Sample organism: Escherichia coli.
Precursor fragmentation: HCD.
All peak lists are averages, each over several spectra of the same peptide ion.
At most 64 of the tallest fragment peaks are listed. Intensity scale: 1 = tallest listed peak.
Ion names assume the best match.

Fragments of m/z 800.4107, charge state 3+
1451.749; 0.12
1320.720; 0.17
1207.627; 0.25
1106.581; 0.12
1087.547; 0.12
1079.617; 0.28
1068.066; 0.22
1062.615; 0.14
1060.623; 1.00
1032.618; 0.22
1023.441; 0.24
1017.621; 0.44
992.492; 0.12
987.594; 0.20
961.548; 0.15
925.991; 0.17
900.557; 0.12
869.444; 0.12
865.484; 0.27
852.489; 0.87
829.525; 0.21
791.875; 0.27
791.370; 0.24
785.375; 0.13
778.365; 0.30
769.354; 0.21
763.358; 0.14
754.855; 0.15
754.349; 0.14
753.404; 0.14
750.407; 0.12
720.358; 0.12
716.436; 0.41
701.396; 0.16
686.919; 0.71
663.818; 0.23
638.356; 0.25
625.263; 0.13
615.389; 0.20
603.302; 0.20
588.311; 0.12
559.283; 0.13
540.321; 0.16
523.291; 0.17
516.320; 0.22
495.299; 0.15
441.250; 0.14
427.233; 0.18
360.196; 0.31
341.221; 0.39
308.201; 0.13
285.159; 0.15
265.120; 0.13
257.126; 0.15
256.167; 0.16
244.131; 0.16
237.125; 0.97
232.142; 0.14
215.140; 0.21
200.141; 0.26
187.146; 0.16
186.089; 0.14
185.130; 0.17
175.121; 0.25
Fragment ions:
m/z 175.121: y(1) +R
m/z 750.407: y(5)
m/z 1106.581: y(8) +ENI
m/z 1207.627: y(9) +T
m/z 1320.720: y(10) +L
m/z 1451.749: y(11) +M
m/z 869.444: y(14) 2+ +NTA
m/z 925.991: y(15) 2+ +L
m/z 1068.066: y(19) 2+
m/z 265.120: b(2) +TY
m/z 237.125: a(2)
Best match: TYGGAVLNTAMLTENIHFYKR, 90%
Modifications: none
Share of listed intensity explained: 18%
Cleavages seen: 9 of 20
Order not fixed by the main ion series: T1-Y2, G3-V6, N8-A10, E14-I16, H17-K20